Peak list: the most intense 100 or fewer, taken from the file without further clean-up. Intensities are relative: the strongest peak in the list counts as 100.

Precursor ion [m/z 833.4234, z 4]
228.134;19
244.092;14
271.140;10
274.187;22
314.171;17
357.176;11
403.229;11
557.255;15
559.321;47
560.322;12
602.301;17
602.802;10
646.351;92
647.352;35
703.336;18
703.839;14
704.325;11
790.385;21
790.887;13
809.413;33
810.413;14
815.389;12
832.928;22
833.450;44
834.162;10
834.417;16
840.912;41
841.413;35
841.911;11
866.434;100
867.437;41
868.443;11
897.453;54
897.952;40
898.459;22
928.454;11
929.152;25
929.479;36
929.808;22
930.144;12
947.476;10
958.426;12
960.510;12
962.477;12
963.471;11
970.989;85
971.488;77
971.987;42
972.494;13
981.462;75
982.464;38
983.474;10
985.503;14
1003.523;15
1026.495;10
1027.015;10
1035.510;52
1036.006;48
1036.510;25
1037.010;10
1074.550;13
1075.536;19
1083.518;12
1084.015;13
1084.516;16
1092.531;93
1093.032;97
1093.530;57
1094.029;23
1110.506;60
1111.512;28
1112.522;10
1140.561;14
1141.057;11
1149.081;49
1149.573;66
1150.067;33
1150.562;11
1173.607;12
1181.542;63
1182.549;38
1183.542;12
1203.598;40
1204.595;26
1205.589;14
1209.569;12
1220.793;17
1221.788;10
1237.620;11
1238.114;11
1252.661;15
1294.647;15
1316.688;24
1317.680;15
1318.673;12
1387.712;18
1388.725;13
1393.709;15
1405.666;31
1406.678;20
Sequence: VGSSSQPTLETFQDLLHTHPDAFYLARTAK, 90%
Theoretical neutral mass: 3329.6681 Da
Intensity explained: 8%
Backbone bonds with an ion: 4 of 29
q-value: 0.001
Protein: Microspherule protein 1 (Mcrs1, Q99L90)
Protein positions: 220-249
Observed mass: 3329.664 Da
Peak annotations: 403.229: y7-17(2+) | 929.152: y24(3+) | 929.479: y24(3+) M+1 | 929.808: y24(3+) M+2 | 930.144: y24(3+) M+3 | 962.477: b18-18(2+) | 1181.542: b22(2+) | 1237.620: y21(2+) | 1238.114: y21(2+) M+1 | 1252.661: y11

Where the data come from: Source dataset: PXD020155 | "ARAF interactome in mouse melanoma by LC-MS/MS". The sample comes from Mus musculus. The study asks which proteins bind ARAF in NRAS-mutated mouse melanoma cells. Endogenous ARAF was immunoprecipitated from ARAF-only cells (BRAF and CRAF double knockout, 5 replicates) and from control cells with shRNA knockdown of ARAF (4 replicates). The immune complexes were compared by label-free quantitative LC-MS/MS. Recorded for this sample: strain: NRAS-mutated mouse melanoma cells; material: cultured melanoma cells; medium: HAM F-12 with 10% fetal bovine serum; extract: anti-ARAF immunoprecipitation, on-bead tryptic digest. Proteolysis: trypsin. Instrument = Q Exactive HF-X; fragmentation = HCD.